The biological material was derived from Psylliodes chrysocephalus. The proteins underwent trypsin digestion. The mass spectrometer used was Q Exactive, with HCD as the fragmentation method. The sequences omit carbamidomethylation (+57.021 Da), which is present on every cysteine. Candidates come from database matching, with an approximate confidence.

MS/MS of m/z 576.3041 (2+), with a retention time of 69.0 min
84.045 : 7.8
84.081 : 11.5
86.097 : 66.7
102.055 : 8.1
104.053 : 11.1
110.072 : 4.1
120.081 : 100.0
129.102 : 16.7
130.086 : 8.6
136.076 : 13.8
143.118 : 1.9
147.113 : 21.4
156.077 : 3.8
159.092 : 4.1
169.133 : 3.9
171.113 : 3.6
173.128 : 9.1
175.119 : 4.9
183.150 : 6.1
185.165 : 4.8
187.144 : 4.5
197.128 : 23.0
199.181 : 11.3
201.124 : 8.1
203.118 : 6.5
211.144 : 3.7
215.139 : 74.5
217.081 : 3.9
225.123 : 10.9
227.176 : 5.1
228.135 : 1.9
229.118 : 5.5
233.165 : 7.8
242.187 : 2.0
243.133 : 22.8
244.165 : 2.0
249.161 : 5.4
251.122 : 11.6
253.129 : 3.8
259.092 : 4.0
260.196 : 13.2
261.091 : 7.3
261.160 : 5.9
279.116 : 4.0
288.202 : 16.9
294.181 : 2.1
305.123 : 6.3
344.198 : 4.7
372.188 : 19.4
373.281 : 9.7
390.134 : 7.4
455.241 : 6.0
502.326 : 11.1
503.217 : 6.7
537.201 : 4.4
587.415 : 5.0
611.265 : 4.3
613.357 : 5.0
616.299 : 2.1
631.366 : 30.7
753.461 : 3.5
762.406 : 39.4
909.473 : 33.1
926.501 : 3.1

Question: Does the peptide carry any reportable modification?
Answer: No modification to report.

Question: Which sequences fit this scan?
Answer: ELFMEELLK
Confidence: 0.99

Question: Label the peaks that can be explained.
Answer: 120.081 [Imm-F], 215.139 [a2], 86.097 [Imm-L/I], 762.406 [y6], 909.473 [y7], 631.366 [y5], 243.133 [b2], 147.113 [y1], 372.188 [b3-H2O], 129.102 [y1-H2O], 260.196 [y2], 251.122 [internal FM-CO], 84.081 [Imm-K-NH3], 199.181 [internal LL-CO], 104.053 [Imm-M], 502.326 [y4], 225.123 [b2-H2O], 373.281 [y3], 130.086 [y1-NH3], 102.055 [a1], 84.045 [Imm-E-H2O], 233.165 [internal LF-CO], 390.134 [internal MEE], 261.091 [internal ME], 503.217 [internal MEEL], 455.241 [y7²⁺], 261.160 [internal LF], 227.176 [internal LL], 613.357 [y5-H2O], 537.201 [internal FMEE], 259.092 [internal EE], 279.116 [internal FM], 242.187 [y2-H2O]

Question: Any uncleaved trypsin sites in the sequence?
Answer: No missed sites.

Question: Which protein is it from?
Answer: Inosine/uridine-preferring nucleoside hydrolase domain-containing protein (PSYICH_LOCUS377, A0A9P0C8F8), residues 298 to 306.